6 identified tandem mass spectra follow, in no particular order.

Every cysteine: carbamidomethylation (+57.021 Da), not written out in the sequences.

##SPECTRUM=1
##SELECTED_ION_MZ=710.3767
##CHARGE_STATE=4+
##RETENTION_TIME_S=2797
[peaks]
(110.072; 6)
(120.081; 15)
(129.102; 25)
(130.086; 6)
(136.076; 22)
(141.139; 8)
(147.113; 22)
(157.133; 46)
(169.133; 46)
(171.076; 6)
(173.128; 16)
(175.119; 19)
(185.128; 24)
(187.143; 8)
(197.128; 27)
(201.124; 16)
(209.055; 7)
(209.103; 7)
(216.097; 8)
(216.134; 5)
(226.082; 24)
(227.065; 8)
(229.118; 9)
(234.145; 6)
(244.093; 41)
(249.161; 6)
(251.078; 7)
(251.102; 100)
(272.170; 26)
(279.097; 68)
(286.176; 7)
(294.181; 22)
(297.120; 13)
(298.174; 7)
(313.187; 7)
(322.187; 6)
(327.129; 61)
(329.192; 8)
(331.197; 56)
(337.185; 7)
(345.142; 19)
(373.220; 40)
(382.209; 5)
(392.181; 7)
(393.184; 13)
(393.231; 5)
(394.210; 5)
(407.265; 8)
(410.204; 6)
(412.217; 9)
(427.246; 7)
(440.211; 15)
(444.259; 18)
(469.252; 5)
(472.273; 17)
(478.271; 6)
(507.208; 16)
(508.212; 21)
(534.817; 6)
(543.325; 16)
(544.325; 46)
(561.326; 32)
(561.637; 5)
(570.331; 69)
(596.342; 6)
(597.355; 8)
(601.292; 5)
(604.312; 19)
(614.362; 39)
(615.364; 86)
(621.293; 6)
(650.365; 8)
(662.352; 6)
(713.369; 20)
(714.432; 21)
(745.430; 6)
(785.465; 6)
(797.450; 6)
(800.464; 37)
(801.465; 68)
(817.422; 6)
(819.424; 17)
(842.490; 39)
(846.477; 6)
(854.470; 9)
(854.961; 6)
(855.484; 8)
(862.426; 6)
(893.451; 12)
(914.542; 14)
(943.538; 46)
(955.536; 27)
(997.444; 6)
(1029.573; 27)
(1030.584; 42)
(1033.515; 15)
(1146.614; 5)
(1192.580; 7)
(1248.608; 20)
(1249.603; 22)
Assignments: y1 +R (175.119); y2 +P (272.170); y3 +T (373.220); y4 +A (444.259); y5 +V (543.325); y6 +A (614.362); y8 +SV (800.464); b15^3 (604.312); immonium Y (136.076)
What it could be: {"VIDDTTKEVVYRDYIDISVAVATPR": "strong"}
Modified residues: none | Source protein: Dihydrolipoyllysine-residue succinyltransferase component of 2-oxoglutarate dehydrogenase complex, mitochondrial (DLST, P36957) | Protein positions: 301-325 | Organism: Homo sapiens | Order not shown by the fragments: V1-I15, D16-I17, S18-V19

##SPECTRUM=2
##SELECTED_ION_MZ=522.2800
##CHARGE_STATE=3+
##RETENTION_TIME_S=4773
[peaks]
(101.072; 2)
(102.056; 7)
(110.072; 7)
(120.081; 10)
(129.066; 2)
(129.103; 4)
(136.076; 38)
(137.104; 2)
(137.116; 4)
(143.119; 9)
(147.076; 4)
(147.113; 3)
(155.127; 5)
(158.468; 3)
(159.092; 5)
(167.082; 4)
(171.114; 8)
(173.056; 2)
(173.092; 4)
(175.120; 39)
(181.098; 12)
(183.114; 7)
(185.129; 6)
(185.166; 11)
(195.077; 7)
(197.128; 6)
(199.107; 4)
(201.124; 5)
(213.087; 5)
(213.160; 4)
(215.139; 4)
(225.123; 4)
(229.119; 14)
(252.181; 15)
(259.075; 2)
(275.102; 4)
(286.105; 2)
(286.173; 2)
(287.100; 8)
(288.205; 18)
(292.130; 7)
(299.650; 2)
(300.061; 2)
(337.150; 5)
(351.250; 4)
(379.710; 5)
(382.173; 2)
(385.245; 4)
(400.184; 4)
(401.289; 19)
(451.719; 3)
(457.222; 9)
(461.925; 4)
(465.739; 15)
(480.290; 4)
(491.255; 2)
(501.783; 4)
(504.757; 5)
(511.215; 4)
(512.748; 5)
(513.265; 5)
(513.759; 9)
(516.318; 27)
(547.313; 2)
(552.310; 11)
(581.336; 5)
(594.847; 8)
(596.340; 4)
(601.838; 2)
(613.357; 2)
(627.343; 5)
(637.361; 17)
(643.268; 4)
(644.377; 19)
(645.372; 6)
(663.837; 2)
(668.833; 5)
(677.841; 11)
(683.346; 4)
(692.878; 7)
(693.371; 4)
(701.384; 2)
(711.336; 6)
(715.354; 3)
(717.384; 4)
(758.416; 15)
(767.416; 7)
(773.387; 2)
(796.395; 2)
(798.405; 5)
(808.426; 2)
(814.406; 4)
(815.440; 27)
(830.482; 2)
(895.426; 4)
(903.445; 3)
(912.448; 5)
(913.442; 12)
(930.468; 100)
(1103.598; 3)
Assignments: y1 +R (175.120); y2 +I (288.205); y3 +L (401.289); y4 +D (516.318); y5 +Q (644.377); y6 +N (758.416); y6^2 (379.710); y7 +G (815.440); y8 +D (930.468); y8^2 (465.739); y12^2 (692.878); y5-NH3 (627.343); y7-NH3 (798.405); y8-H2O (912.448); y8-NH3 (913.442); y8-NH3^2 (457.222); y9-NH3^2 (513.759); b8-H2O (903.445); internal-DG (173.056); internal-LD-CO (201.124); internal-LD (229.119); internal-DGN (287.100); internal-LDGN (400.184); immonium Q (101.072); immonium H (110.072)
What it could be: {"[Carbamyl]-HRGKLDGNQDLIR": "strong"}
Modified residues: carbamylation on the N-terminus | Source protein: Isocitrate dehydrogenase [NADP], mitochondrial (IDH2, P48735) | Protein positions: 381-393 | Organism: Homo sapiens | Order not shown by the fragments: R2-L5

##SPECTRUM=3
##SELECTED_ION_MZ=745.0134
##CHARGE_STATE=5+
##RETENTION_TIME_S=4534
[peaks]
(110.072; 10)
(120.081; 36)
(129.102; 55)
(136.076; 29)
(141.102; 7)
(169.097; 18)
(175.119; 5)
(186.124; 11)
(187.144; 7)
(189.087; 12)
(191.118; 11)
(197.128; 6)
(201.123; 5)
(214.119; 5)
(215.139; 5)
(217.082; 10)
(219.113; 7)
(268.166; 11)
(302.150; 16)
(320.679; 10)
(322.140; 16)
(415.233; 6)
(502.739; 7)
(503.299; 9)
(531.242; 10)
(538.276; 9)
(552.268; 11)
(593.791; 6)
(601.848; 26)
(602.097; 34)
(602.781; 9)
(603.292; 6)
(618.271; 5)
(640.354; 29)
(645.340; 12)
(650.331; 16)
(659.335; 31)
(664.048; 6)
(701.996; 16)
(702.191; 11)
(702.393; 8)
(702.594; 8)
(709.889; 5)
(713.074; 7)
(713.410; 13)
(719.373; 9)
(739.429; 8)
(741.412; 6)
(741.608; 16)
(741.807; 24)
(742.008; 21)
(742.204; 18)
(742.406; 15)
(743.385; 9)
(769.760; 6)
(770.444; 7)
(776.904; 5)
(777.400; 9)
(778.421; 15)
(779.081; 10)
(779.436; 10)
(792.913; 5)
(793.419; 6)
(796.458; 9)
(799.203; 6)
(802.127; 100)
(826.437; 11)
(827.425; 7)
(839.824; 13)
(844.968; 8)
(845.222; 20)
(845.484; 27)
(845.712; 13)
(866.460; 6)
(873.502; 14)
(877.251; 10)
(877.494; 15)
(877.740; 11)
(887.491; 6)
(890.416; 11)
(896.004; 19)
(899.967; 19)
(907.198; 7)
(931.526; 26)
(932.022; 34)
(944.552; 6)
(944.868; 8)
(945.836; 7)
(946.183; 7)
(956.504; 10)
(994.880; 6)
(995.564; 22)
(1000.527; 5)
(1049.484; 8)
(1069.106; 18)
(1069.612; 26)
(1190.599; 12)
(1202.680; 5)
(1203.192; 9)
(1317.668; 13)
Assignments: y1 +R (175.119); y4 +TNL (503.299); y5 +H (640.354); y5^2 (320.679); y5^3 (214.119); y6 +V (739.429); y8 +NF (1000.527); y15^2 (896.004); y16^2 +A (931.526); y17^2 +K (995.564); y17^3 (664.048); y18^2 +F (1069.106); y18^3 (713.074); y20^3 +AV (769.760); y21^2 +P (1202.680); y21^3 (802.127); y22^3 +L (839.824); y23^3 +T (873.502); y25^3 +NV (944.552); b2 +SE (217.082); b5 +KGE (531.242); b6 +S (618.271); b9 +SGK (890.416); b10^2 +N (502.739); b11^2 +V (552.268); b13 +TL (1317.668); b13^2 (659.335); b15^2 +PA (743.385); b16^2 +V (792.913); b17^2 +F (866.460); b27^3 (945.836); b28^3 +F (994.880); y15-NH3^2 (887.491); b12-H2O^2 (593.791); b13-H2O^2 (650.331); a2 (189.087); precursor-H2O^5 (741.412); precursor-NH3^5 (741.608); internal-PA-CO (141.102); internal-PA (169.097); internal-KG (186.124); internal-TL-CO (187.144); internal-TL-H2O (197.128); internal-VT (201.123); internal-TL (215.139); internal-PAV (268.166); internal-PAVF (415.233); immonium H (110.072); immonium F (120.081); y18^3 isotope (713.410); precursor-NH3^5 isotope (741.807); precursor-NH3^5 2nd isotope (742.008); precursor-NH3^5 3rd isotope (742.204); b16^2 isotope (793.419); y16^2 isotope (932.022); y18^2 isotope (1069.612); y21^2 isotope (1203.192)
What it could be: {"SEKGESSGKNVTLPAVFKAPIRPDIVNFVHTNLR": "very strong"}
Modified residues: none | Source protein: Large ribosomal subunit protein uL4 (RPL4, P36578) | Protein positions: 12-45 | Organism: Homo sapiens | Order not shown by the fragments: S1-E2, K3-E5, S7-K9, P20-V26, T31-L33

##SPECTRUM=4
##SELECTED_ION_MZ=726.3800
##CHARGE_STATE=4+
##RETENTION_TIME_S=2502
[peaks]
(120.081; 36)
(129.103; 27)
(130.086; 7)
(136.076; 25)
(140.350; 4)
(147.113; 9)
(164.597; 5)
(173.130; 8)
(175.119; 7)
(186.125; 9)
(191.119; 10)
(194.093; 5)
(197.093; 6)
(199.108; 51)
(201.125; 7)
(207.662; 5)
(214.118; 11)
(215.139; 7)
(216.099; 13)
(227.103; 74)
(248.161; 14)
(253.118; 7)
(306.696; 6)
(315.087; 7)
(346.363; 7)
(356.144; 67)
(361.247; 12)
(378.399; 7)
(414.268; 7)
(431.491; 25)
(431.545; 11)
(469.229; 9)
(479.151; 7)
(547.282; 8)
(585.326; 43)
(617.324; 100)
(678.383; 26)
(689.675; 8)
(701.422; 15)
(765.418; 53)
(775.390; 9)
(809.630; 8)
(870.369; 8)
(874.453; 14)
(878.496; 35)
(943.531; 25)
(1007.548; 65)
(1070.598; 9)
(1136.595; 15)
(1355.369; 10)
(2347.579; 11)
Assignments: y1 +K (147.113); y2 +T (248.161); y3 +L (361.247); y6 +SMV (678.383); y7 +S (765.418); y8 +I (878.496); y9 +E (1007.548); y10 +E (1136.595); y11^2 +P (617.324); y1-H2O (129.103); y1-NH3 (130.086); internal-IS-CO (173.130); internal-KG (186.125); internal-PE-CO (199.108); internal-IS (201.125); internal-LT (215.139); internal-PE (227.103); internal-PEE (356.144); internal-PEEI (469.229); immonium F (120.081); immonium Y (136.076)
What it could be: {"[Acetyl]-KVLVSYKGENKAFYPEEISSMVLTK": "strong"}
Modified residues: acetylation on the N-terminus | Source protein: Heat shock 70 kDa protein 1-like (HSPA1L, P34931) | Protein positions: 104-128 | Organism: Homo sapiens | Order not shown by the fragments: K1-Y14, S20-V22

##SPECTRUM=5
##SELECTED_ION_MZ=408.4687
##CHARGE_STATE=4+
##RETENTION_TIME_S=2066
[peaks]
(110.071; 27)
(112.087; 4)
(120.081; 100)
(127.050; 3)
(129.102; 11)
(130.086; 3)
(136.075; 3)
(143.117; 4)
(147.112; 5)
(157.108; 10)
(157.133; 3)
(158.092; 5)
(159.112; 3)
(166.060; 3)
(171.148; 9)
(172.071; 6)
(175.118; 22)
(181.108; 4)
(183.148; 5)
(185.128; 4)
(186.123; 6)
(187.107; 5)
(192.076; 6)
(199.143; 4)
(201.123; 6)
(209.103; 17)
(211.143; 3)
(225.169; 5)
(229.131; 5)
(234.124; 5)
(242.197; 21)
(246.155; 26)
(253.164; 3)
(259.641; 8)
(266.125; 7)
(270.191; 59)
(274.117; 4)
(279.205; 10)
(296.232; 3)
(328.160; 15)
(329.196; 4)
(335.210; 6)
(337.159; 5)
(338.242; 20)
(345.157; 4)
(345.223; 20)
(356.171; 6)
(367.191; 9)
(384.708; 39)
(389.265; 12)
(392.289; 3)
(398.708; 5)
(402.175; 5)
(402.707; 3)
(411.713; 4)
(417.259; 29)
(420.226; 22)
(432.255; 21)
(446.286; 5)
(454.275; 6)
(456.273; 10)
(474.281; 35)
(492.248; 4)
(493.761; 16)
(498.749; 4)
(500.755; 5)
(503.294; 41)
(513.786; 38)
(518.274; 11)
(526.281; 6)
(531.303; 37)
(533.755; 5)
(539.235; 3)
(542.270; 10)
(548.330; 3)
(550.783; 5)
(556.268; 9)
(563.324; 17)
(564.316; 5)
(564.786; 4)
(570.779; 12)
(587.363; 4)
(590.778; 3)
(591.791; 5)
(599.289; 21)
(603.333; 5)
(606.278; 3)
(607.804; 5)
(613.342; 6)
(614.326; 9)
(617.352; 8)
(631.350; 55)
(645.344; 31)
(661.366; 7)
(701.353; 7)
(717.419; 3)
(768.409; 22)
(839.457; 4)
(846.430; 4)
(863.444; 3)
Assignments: y1 +R (175.118); y2 +A (246.155); y3 +V (345.223); y4 +S (432.255); y5 +A (503.294); y6 +Q (631.350); y7 +H (768.409); y7^2 (384.708); y8^2 +A (420.226); y9^2 +F (493.761); y10^2 +N (550.783); y12^2 +GG (607.804); b2 +RL (270.191); b3 +F (417.259); b4 +G (474.281); b5 +G (531.303); b6 +N (645.344); b8 +FA (863.444); b9^2 +H (500.755); b10^2 +Q (564.786); y1-H2O (157.108); y1-NH3 (158.092); y2-NH3 (229.131); y6-H2O (613.342); y6-NH3 (614.326); y8-NH3^2 (411.713); y10-NH3^2 (542.270); y11-NH3^2 (570.779); y12-NH3^2 (599.289); b2-NH3 (253.164); b4-H2O (456.273); b8-NH3 (846.430); b10-NH3^2 (556.268); b11-NH3^2 (591.791); a2 (242.197); a3 (389.265); a4 (446.286); a6 (617.352); internal-SV-CO (159.112); internal-GN (172.071); internal-AH-CO (181.108); internal-SV (187.107); internal-AH (209.103); internal-HQ (266.125); internal-AHQ (337.159); internal-FAH (356.171); immonium H (110.071); immonium R-NH3 (112.087); immonium F (120.081)
What it could be: {"RLFGGNFAHQASVAR": "very strong"}
Modified residues: none | Source protein: Tripeptidyl-peptidase 1 (TPP1, O14773) | Protein positions: 245-259 | Organism: Homo sapiens | Order not shown by the fragments: R1-L2

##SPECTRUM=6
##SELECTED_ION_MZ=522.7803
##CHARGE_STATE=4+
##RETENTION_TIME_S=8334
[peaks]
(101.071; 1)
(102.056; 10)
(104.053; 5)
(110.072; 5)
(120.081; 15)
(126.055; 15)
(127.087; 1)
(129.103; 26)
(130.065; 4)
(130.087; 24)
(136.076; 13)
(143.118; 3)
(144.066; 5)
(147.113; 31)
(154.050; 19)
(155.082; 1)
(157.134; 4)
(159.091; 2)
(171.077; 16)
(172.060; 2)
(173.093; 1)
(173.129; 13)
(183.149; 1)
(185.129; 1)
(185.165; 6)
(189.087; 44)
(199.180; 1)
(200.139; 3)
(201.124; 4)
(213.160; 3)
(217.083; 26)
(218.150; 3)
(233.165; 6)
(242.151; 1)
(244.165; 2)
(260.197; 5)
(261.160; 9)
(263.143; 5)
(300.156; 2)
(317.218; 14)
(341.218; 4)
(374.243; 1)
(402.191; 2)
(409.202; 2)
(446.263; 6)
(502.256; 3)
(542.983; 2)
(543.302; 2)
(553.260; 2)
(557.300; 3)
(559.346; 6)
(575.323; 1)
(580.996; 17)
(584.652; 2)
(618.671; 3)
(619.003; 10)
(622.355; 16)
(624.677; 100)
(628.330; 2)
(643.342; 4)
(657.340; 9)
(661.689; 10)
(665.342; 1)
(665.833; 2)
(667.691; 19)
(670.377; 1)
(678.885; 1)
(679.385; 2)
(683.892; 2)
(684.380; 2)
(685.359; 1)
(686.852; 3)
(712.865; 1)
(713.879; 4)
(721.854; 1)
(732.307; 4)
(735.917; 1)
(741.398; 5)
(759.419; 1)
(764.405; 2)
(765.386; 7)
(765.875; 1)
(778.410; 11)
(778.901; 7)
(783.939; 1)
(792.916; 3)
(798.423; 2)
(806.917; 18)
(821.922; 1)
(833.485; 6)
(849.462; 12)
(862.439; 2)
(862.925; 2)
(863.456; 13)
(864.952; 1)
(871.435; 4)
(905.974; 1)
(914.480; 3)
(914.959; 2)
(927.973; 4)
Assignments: y1 +K (147.113); y2 +L (260.197); y3 +G (317.218); y4 +E (446.263); y5 +I (559.346); y7 +AE (759.419); y11^2 (622.355); y13^2 +NI (735.917); y14^3 +R (542.983); y15^3 +N (580.996); y16^3 +M (624.677); y17^3 +E (667.691); b2 +SE (217.083); b6 (732.307); b11^2 (665.342); b13^2 +AE (765.386); b14^2 +I (821.922); b16^2 +EG (914.959); y1-H2O (129.103); y1-NH3 (130.087); y6-H2O (670.377); a2 (189.087); internal-IS-CO (173.129); internal-IS (201.124); internal-LQ (242.151); internal-IEG (300.156); internal-MNR (402.191); immonium Q (101.071); immonium E (102.056); immonium M (104.053)
What it could be: {"SEMNRNISRLQAEIEGLK": "very strong"}
Modified residues: none | Source protein: Keratin, type II cytoskeletal 8 (KRT8, P05787) | Protein positions: 308-325 | Organism: Homo sapiens | Order not shown by the fragments: S8-Q11, A12-E13

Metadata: Sample species: Homo sapiens. Precursors were fragmented using HCD.